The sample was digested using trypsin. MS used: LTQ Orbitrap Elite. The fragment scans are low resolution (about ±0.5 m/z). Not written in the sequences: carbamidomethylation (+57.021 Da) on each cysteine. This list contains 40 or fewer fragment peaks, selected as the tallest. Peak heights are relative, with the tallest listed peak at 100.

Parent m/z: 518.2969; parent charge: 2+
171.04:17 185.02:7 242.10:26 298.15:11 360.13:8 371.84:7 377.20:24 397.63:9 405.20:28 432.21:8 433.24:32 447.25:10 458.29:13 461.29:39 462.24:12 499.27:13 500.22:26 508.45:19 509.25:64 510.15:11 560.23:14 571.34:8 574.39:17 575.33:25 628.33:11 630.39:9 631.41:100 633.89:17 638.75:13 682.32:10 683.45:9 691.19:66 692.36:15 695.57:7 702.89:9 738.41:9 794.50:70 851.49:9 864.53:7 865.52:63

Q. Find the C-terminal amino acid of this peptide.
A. It is arginine (R).

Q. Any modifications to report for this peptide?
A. Yes, the peptide bears a heavy SILAC label on R9.

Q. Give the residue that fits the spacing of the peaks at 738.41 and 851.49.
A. Gap 113.08: leucine or isoleucine (L/I), residue mass 113.08.

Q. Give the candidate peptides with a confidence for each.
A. GLAYGLYLR[Label:13C(6)15N(4)] (confidence 0.99)

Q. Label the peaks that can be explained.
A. 171.04 [b2]; 185.02 [y1]; 242.10 [b3]; 298.15 [y2]; 377.20 [a4]; 405.20 [b4]; 433.24 [y7++]; 461.29 [y3]; 509.25 [p-H2O++]; 574.39 [y4]; 575.33 [b6]; 631.41 [y5]; 738.41 [b7]; 794.50 [y6]; 851.49 [b8]; 865.52 [y7]